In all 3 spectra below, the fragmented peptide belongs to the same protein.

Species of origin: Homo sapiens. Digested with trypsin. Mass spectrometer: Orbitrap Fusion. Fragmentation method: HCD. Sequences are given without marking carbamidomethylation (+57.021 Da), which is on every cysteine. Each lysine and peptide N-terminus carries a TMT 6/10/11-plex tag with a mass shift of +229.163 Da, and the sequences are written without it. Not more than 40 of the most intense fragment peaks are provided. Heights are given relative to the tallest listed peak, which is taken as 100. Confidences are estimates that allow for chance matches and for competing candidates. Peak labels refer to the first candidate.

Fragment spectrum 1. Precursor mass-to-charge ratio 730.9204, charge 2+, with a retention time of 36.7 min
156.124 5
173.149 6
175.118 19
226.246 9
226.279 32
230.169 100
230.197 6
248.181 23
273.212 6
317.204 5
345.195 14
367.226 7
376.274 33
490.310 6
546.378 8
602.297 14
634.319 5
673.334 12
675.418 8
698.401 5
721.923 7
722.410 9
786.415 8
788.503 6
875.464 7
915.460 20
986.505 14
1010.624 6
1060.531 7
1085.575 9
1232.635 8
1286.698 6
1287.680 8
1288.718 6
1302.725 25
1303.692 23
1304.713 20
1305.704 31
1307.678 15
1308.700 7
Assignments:
  230.169 whole tag
  317.204 a1+
  345.195 b1+
  376.274 y1+
  546.378 y3+
  602.297 b3+
  673.334 b4+
  675.418 y4+
  721.923 prec-H2O++
  722.410 prec-NH3++
  786.415 b5+
  788.503 y5+
  915.460 b6+
  986.505 b7+
  1085.575 b8+
Possible peptides: {"DQEALEAVK": "confident"}

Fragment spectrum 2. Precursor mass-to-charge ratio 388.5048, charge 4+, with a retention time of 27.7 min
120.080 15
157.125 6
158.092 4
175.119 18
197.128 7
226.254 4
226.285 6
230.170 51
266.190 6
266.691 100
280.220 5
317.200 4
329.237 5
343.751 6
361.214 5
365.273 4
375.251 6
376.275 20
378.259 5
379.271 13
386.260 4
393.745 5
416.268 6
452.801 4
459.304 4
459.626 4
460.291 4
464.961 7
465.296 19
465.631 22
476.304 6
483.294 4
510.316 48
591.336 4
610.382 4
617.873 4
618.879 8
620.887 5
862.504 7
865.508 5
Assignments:
  120.080 immonium F
  158.092 y1-NH3+
  175.119 y1+
  230.170 whole tag
  266.691 y2++
  343.751 b2++
  379.271 b3++
  452.801 b4++
  510.316 b5++
  865.508 y5+
Possible peptides: {"KVAFDKR": "confident"}

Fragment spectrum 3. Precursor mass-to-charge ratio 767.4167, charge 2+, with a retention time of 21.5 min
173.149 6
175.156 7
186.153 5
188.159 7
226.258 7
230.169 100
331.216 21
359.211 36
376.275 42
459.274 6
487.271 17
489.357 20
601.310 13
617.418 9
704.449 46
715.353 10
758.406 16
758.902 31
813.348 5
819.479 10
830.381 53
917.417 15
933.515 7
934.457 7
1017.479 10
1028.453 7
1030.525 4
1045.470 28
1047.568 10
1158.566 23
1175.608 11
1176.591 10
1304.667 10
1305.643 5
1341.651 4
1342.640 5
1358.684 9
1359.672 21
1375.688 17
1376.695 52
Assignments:
  230.169 whole tag
  331.216 a1+
  359.211 b1+
  376.275 y1+
  459.274 a2+
  487.271 b2+
  489.357 y2+
  601.310 b3+
  617.418 y3+
  704.449 y4+
  715.353 b4+
  758.406 prec-H2O++
  758.902 prec-NH3++
  813.348 b5-NH3+
  819.479 y5+
  830.381 b5+
  917.417 b6+
  933.515 y6+
  1017.479 a7+
  1028.453 b7-NH3+
  1030.525 y7-NH3+
  1045.470 b7+
  1047.568 y7+
  1158.566 b8+
  1175.608 y8+
Possible peptides: {"EQNNDSQLK": "confident"}

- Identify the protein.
  Structural maintenance of chromosomes protein 2 (SMC2, O95347).

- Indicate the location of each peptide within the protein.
  DQEALEAVK (447-455), KVAFDKR (638-644), EQNNDSQLK (901-909).

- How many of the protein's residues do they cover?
  covered=25; length=1197 residues; coverage=2%